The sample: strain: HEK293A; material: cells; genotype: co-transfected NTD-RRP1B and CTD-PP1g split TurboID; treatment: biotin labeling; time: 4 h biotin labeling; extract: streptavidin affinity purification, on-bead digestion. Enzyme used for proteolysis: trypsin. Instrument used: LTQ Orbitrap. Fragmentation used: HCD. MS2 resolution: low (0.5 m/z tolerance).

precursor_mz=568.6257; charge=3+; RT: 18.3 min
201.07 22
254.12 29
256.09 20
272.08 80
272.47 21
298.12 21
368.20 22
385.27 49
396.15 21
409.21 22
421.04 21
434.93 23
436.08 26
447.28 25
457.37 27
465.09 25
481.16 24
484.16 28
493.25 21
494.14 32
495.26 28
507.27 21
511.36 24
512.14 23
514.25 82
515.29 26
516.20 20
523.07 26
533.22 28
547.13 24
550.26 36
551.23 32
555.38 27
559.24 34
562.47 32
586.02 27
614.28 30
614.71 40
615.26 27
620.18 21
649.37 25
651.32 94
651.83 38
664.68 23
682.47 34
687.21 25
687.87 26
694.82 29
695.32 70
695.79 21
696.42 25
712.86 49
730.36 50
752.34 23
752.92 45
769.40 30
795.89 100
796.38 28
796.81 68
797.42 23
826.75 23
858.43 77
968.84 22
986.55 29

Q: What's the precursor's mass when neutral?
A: 1702.855 Da, the result of (m/z minus 1.00728) times 3.

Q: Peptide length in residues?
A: Length: 15 residues.

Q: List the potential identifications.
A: LSDSPSMKKESELPR
Estimated probability: 99%

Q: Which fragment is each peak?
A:
  201.07 b2
  254.12 y2-H2O
  272.08 y2
  298.12 b3-H2O
  368.20 y3-NH3
  385.27 y3
  494.14 y8²⁺
  514.25 y4
  515.29 y4 13C
  559.24 y9²⁺
  651.32 y11²⁺
  695.32 y12²⁺
  730.36 y6
  752.34 y13²⁺
  795.89 y14²⁺
  858.43 y7
  986.55 y8

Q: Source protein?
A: Polymerase delta-interacting protein 3 (POLDIP3, Q9BY77), residues 365 to 379.